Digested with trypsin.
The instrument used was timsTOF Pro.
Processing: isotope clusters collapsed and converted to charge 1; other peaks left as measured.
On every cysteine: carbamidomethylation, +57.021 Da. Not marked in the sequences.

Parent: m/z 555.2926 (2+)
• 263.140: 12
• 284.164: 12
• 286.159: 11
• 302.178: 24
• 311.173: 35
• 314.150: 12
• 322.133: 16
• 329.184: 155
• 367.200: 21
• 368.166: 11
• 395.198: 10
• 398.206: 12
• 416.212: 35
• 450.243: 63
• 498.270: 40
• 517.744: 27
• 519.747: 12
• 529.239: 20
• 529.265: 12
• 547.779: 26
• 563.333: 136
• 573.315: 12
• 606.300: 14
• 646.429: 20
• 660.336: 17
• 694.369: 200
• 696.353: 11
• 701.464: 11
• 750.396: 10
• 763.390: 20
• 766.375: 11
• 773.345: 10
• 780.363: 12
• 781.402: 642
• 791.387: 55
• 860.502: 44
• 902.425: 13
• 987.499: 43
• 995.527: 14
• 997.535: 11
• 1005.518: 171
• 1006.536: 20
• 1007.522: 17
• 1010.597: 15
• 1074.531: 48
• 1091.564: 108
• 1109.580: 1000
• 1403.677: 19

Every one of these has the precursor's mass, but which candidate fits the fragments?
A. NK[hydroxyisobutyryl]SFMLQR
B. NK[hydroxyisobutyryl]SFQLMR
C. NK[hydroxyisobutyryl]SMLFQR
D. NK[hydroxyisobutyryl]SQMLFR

Answer: C
The b and y ion matches total 6 for A, 6 for B, 9 for C and 6 for D.

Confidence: 90%
Assigned peaks: 311.173 -> b2-H2O | 329.184 -> b2 | 395.198 -> b6-H2O²⁺ | 398.206 -> b3-H2O | 416.212 -> b3 | 450.243 -> y3 | 498.270 -> y7²⁺ | 529.239 -> b4-H2O | 563.333 -> y4 | 660.336 -> b5 | 694.369 -> y5 | 763.390 -> y6-H2O | 781.402 -> y6 | 995.527 -> y7 | 1109.580 -> precursor